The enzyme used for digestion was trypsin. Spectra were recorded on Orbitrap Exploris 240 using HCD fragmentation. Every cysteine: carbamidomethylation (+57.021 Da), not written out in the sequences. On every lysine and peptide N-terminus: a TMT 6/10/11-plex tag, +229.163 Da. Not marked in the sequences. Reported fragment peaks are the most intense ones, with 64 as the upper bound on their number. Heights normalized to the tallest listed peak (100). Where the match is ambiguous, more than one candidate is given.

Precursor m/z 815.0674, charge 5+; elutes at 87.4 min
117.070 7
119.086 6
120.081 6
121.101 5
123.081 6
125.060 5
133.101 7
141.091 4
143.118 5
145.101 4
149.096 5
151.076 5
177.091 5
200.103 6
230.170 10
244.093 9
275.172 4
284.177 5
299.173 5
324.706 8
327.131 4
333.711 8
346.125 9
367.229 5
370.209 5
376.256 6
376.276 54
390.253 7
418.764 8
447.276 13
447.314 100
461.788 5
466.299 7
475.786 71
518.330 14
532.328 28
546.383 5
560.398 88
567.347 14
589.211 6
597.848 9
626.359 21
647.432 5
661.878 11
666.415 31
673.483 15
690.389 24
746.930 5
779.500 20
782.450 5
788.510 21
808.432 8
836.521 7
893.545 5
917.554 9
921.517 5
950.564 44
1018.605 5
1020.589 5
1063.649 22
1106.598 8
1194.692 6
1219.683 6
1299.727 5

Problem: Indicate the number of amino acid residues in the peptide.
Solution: Length: 37 residues.

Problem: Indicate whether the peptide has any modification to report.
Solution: No modification to report.

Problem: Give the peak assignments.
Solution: {"y1": 376.276, "y2": 447.314, "y3": 560.398, "y4": 673.483, "y5": 788.510, "y6": 917.554, "y7": 1018.605, "b1": 367.229, "b2": 466.299, "b3": 567.347, "b3++": 284.177, "b4": 666.415, "b4++": 333.711, "b5": 779.500, "b5++": 390.253, "b6": 836.521, "b6++": 418.764, "b7": 893.545, "b7++": 447.276, "b8": 950.564, "b8++": 475.786, "b9": 1063.649, "b9++": 532.328, "b10": 1194.692, "b10++": 597.848, "b11++": 626.359, "b12++": 661.878, "b13++": 690.389, "b14++": 746.930, "b15++": 782.450, "b26++": 1299.727, "b3-H2O++": 275.172, "b4-H2O++": 324.706, "AQ internal": 200.103, "DQ internal": 244.093, "AQV internal": 299.173, "TED internal": 346.125, "GIAQ internal": 370.209, "whole tag": 230.170}

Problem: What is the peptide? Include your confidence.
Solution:
#1 HVTVIGGGLMGAGIAQVAAATGHTVVLVDQTEDILAK (confidence 0.99)